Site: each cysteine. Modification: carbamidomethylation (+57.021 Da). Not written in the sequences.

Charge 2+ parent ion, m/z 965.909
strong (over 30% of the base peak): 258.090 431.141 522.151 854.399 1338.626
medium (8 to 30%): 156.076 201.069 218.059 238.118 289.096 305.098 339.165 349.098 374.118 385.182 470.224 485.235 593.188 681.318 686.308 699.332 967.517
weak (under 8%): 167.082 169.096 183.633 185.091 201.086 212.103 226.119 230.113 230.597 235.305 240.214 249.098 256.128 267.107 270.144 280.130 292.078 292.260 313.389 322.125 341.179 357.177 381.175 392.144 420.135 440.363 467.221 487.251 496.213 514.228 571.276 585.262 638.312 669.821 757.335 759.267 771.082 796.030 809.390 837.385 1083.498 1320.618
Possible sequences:
1. (ac)-MMCGAPSATQPATAETQH, probability 0.99
Modified residues: acetylation on the N-terminus
Bond coverage: 10 of 17
Source protein: Cystatin-B (CSTB, P04080)
Location: 1-18
Protein's organism: Homo sapiens
Interpreted peaks: 156.076 y1, 167.082 internal PS-18, 169.096 internal AP, 185.091 internal PS, 201.086 internal AE, 212.103 internal TQ-18, 218.059 internal CG, 226.119 internal QP, 230.113 internal TQ, 238.118 internal APS-18, 256.128 internal APS, 267.107 y2-17, 270.144 internal PAT, 289.096 internal CGA, 292.078 internal MC, 305.098 b2, 341.179 internal PATA, 349.098 internal MCG, 357.177 internal PSAT, 385.182 y3, 420.135 internal MCGA, 470.224 internal PATAE, 485.235 internal PSATQ, 496.213 y4-18, 514.228 y4, 522.151 b4, 571.276 internal PATAET, 585.262 y5, 593.188 b5, 669.821 y13^2, 686.308 y6, 759.267 b7-18, 854.399 y8, 1083.498 y10, 1320.618 y13-18, 1338.626 y13

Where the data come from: Sample from Homo sapiens. Conditions of this sample: strain: HEK-293; material: cells; method: Q Exactive shotgun LC-MS/MS. Tandem mass spectra were obtained by HCD.